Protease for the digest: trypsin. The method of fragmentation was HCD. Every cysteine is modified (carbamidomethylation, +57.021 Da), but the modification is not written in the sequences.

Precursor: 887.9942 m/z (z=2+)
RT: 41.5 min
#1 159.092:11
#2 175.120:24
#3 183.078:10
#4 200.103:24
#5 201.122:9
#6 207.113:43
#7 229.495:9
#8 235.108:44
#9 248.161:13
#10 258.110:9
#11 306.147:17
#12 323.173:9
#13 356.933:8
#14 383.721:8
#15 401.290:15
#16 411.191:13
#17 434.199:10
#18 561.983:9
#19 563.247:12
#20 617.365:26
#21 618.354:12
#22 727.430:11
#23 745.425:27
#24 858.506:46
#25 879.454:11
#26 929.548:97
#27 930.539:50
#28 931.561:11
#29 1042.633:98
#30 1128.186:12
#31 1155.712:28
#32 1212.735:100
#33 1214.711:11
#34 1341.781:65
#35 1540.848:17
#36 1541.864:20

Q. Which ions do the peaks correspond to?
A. 175.12 [y1], 401.29 [y3], 617.37 [y5], 745.43 [y6], 858.51 [y7], 929.55 [y8], 1042.63 [y9], 1155.71 [y10], 1212.74 [y11], 1341.78 [y12], 235.11 [b2], 306.15 [b3], 563.25 [b5], 207.11 [a2], 200.10 [internal AQ], 258.11 [internal QE]

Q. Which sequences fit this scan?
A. YAAQEGLLALQSELLR
Est. probability: 99%

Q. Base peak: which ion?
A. Peak at m/z 1212.735, assigned y11: the last 11 residues (GLLALQSELLR), charge 1+.

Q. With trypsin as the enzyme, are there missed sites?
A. Missed sites: 0.